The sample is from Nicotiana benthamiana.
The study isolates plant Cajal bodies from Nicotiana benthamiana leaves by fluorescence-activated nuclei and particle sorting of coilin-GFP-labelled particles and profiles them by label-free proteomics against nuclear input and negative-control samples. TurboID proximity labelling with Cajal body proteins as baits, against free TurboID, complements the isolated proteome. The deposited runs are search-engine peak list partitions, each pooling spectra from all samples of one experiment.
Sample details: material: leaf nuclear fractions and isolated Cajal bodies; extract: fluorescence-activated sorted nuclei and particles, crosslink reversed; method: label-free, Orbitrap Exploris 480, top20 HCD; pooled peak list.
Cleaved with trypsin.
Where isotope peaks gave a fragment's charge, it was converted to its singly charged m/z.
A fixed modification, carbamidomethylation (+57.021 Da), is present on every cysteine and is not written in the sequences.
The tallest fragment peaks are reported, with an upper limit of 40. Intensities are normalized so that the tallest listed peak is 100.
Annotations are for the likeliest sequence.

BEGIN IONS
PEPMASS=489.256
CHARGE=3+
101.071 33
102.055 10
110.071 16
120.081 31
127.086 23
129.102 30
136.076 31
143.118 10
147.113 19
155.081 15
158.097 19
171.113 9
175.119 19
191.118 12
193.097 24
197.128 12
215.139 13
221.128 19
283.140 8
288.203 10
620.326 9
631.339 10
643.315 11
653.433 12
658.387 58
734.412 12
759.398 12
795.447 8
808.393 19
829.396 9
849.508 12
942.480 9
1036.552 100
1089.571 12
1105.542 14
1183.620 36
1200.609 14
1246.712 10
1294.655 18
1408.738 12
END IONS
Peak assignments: 175.119 (y1), 658.387 (y6), 795.447 (y7), 1036.552 (y10), 1183.620 (y11), 1408.738 (y13), 155.081 (b2), 283.140 (b3), 1294.655 (y12-NH3), 127.086 (a2), 197.128 (internal PV), 101.071 (immonium Q), 110.071 (immonium H), 120.081 (immonium F)
Peptide call: GPQFPGSHPVSLSR
Confidence in the match: 99%
PTMs: none; Elemental formula: C65H100N20O19; Calculated mass: 1464.7474 Da; Explained intensity: 51%; Bond coverage: 7 of 13; Observed mass: 1464.746 Da; Residues the ladder does not order: P5-S7, P9-S13